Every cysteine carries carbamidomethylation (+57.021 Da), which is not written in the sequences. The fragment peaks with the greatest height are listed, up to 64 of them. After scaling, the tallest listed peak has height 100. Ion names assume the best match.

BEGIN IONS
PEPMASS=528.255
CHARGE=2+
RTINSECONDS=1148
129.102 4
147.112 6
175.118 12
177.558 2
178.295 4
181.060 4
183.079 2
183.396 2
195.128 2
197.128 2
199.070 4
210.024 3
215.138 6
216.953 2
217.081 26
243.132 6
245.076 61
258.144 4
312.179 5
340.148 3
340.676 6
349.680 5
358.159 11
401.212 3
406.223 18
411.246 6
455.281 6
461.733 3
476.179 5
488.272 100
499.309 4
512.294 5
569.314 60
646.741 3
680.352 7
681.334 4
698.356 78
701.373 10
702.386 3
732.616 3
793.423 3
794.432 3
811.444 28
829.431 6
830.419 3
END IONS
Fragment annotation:
175.118 y1
312.179 y2
411.246 y3
512.294 y4
569.314 y5
698.356 y6
349.680 y6++
811.444 y7
406.223 y7++
245.076 b2
358.159 b3
680.352 y6-H2O
681.334 y6-NH3
340.676 y6-H2O++
793.423 y7-H2O
461.733 y8-H2O++
340.148 b3-H2O
217.081 a2
215.138 int EI-CO
243.132 int EI
258.144 int GTV
Best hit: DEIEGTVHR
Posterior probability: 90%
Alternative assignments: none
Formula: C43H70N14O17 | Monoisotopic mass: 1054.5043 Da | Cleavages seen: 7 of 8 | Measured neutral mass: 1054.495 Da

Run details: Enzyme used for proteolysis: trypsin. Acquisition details: instrument LTQ Orbitrap Elite, fragmentation HCD.